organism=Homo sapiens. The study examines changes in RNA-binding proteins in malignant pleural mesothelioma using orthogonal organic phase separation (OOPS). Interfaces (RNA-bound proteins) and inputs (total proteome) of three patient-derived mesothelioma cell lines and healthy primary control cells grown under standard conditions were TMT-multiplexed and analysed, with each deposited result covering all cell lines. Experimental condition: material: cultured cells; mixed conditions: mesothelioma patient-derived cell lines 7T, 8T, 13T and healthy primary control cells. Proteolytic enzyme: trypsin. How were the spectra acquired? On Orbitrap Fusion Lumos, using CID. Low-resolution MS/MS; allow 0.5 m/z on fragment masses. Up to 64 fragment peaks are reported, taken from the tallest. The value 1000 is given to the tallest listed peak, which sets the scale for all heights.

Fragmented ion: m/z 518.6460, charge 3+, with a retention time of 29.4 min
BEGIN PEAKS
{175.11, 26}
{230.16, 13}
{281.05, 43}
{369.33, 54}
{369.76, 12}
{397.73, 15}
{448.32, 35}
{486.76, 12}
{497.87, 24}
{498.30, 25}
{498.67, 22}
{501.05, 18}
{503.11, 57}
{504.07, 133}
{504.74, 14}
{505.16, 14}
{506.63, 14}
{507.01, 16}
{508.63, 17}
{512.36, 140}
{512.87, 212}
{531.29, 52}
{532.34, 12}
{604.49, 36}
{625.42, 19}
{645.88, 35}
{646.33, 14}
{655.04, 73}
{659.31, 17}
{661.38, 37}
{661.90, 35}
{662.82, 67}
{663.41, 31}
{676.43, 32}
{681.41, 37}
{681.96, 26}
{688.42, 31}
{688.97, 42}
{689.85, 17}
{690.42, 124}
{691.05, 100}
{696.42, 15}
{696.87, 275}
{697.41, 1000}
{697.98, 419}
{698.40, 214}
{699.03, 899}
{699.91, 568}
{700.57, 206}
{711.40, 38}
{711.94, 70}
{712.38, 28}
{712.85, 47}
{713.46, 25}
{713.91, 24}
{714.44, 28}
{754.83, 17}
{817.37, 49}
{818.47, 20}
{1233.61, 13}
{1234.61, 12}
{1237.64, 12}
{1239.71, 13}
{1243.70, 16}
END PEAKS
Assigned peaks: y1 +R = 175.11, y5 = 531.29, y6 +Q = 659.31, y8 +GT = 817.37, b1 2+ +(+304.21)-K(+304.21) = 369.33, b3 2+ +GT = 448.32, b4 2+ +Q = 512.36, b6 2+ +PS = 604.49, b7 2+ +T = 655.04, b8 2+ +A = 690.42, b7-H2O 2+ = 645.88, b8-H2O 2+ = 681.41, y5 isotope = 532.34, y8 isotope = 818.47
Candidate: (+304.21)-K(+304.21)GTQPSTAR (prob. 90%)
Mods: a TMTpro tag on the N-terminus and a TMTpro tag on K1
Formula: C54[13C]14H118N16[15N]4O20
Calculated mass: 1552.9182 Da
Mass error: -1.3 ppm
Cleavages seen: 6 of 8
Source protein: Structural maintenance of chromosomes protein 4 (SMC4, Q9NTJ3)
Protein positions: 4-12
Species: Homo sapiens